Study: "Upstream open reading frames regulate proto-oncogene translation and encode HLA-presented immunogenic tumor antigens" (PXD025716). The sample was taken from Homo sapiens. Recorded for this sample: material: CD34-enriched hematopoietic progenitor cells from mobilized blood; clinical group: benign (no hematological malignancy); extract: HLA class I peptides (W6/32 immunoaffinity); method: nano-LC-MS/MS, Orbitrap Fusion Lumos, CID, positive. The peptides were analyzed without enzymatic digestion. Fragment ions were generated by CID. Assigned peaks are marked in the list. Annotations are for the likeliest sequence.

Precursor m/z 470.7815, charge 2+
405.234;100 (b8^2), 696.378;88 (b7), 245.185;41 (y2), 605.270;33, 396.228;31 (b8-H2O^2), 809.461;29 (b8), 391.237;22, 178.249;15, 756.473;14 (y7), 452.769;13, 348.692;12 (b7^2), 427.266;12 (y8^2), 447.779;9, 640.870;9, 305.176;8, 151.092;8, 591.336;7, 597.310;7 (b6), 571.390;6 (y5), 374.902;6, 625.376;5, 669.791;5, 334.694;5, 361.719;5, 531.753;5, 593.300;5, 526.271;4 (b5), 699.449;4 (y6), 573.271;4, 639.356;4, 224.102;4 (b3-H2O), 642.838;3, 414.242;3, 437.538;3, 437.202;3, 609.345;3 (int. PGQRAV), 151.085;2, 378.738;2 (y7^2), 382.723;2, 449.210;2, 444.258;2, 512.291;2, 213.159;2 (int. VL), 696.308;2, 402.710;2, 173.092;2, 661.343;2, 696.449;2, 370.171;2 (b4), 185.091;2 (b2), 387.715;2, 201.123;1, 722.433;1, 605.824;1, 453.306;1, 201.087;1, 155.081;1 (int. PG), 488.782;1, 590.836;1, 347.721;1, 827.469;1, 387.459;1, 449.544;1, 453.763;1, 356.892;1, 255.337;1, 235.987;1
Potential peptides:
* SPGQRAVLL (prob. 0.99)
Modifications: none
Elemental formula: C41H73N13O12
Bond coverage: 8 of 8
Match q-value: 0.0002
Residues whose order the peaks leave open: none